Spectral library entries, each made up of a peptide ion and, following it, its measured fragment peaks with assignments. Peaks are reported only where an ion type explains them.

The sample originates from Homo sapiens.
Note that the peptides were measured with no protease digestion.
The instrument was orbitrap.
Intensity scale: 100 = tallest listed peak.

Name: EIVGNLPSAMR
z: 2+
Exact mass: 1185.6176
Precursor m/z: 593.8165
[84.044, 1.0%] (immonium E-18),[86.097, 14.4%] (immonium L/I),[87.056, 2.2%] (immonium N),[102.056, 2.4%] (a1),[112.087, 1.7%] (immonium R-17)
[129.102, 2.4%] (int. VG-28),[157.098, 2.5%] (int. VG),[172.072, 3.1%] (int. GN),[175.120, 11.4%] (y1),[215.139, 57.9%] (a2)
[225.124, 6.3%] (b2-18),[243.134, 28.2%] (b2),[271.140, 17.6%] (int. VGN),[281.145, 2.3%] (y5^2),[285.156, 2.7%] (int. GNL)
[324.191, 7.1%] (b3-18),[377.198, 2.1%] (y3),[381.213, 1.1%] (b4-18),[384.224, 2.9%] (int. IVGN),[464.231, 6.1%] (y4)
[495.256, 2.6%] (b5-18),[496.239, 3.5%] (b5-17),[513.268, 1.5%] (b5),[543.271, 1.2%] (y5-18),[544.259, 5.8%] (y5-17)
[561.282, 100.0%] (y5),[608.340, 7.7%] (b6-18),[674.367, 22.4%] (y6),[771.387, 1.3%] (y7-17),[788.409, 19.2%] (y7)
[828.408, 11.6%] (y8-17),[845.431, 81.0%] (y8),[927.466, 2.9%] (y9-17),[944.499, 73.5%] (y9)
$$$$
Est. probability: 0.99

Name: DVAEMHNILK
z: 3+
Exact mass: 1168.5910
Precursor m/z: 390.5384
[84.082, 11.8%] (immonium K-17),[86.097, 45.1%] (immonium L/I),[87.056, 2.6%] (immonium N),[88.040, 4.8%] (a1),[102.056, 4.7%] (immonium E)
[104.054, 5.1%] (immonium M),[110.072, 7.6%] (immonium H),[129.102, 17.1%] (y1-18),[130.087, 12.9%] (y1-17),[147.113, 18.5%] (y1)
[173.093, 16.7%] (int. AE-28),[187.108, 100.0%] (a2),[201.087, 12.7%] (int. AE),[215.104, 10.1%] (b2),[252.108, 4.6%] (int. HN)
[260.198, 6.8%] (y2),[269.106, 4.1%] (int. MH),[365.193, 3.9%] (int. HNI),[383.148, 3.9%] (int. MHN),[487.323, 5.8%] (y4)
[496.233, 4.6%] (int. MHNI),[624.384, 21.2%] (y5),[755.426, 23.2%] (y6),[866.455, 15.1%] (y7-18),[955.508, 21.7%] (y8)
$$$$
Est. probability: 0.99

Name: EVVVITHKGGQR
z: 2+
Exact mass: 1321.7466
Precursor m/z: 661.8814
[110.072, 1.3%] (immonium H),[171.149, 1.9%] (int. VV-28),[175.120, 4.7%] (y1),[199.145, 3.3%] (int. VV),[201.124, 11.2%] (a2)
[211.107, 1.2%] (b2-18),[229.119, 24.3%] (b2),[310.176, 6.0%] (b3-18),[328.187, 23.9%] (b3),[341.691, 2.2%] (y6^2)
[360.198, 1.5%] (y3),[399.261, 2.1%] (a4),[409.247, 3.9%] (b4-18),[417.222, 13.0%] (y4),[427.255, 11.4%] (b4)
[540.339, 2.3%] (b5),[545.315, 9.9%] (y5),[597.366, 1.0%] (y11^2),[623.372, 1.6%] (b6-18),[682.374, 22.7%] (y6)
[766.393, 1.5%] (y7-17),[783.425, 64.4%] (y7),[896.508, 54.7%] (y8),[906.534, 1.5%] (b8),[995.578, 53.4%] (y9)
[1094.642, 41.7%] (y10),[1322.758, 100.0%] (precursor)
$$$$
Est. probability: 0.99

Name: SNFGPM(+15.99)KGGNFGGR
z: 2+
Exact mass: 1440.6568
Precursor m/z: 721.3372
[120.081, 4.5%] (immonium F),[175.119, 2.8%] (y1),[202.082, 18.1%] (b2),[289.162, 2.6%] (y3),[349.152, 2.3%] (b3)
[373.189, 2.3%] (int. PM(+15.99)K),[389.144, 2.1%] (b4-17),[406.171, 1.5%] (b4),[607.297, 4.9%] (y6),[647.290, 1.4%] (y7-17)
[664.317, 40.0%] (y7),[712.833, 4.3%] (precursor-17^2),[792.411, 13.6%] (y8),[939.443, 1.4%] (y9),[972.507, 28.4%] (y10-64)
[1029.521, 35.4%] (y11-64),[1036.488, 23.1%] (y10),[1093.524, 21.5%] (y11),[1176.591, 26.5%] (y12-64),[1240.587, 20.7%] (y12)
[1290.632, 3.9%] (y13-64),[1441.662, 100.0%] (precursor)
$$$$
Est. probability: 0.99